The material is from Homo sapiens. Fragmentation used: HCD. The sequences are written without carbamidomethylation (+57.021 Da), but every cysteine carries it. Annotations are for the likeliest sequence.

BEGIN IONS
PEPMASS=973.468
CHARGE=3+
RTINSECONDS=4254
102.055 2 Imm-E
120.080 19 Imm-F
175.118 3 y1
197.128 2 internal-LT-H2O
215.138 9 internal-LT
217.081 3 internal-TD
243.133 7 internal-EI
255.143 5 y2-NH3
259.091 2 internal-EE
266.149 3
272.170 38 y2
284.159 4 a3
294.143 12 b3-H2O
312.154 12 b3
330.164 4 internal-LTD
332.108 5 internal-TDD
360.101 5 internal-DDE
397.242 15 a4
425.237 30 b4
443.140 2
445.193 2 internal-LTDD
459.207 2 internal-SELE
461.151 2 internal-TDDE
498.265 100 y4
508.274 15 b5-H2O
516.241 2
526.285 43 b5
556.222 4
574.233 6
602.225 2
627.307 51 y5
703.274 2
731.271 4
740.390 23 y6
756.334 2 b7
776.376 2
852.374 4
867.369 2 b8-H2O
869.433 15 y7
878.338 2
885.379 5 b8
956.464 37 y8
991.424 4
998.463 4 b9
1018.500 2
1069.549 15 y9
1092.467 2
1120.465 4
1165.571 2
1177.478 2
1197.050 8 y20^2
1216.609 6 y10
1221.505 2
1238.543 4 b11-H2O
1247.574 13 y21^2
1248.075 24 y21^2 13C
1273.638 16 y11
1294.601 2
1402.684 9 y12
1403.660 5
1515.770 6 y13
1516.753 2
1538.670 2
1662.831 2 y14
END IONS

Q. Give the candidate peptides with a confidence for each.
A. (pyro)-QTVLTDDEIEEFLEGFLSELEPEPR
Match confidence: confident, 99%

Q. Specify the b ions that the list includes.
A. b3, b4, b5, b7, b8 and b9.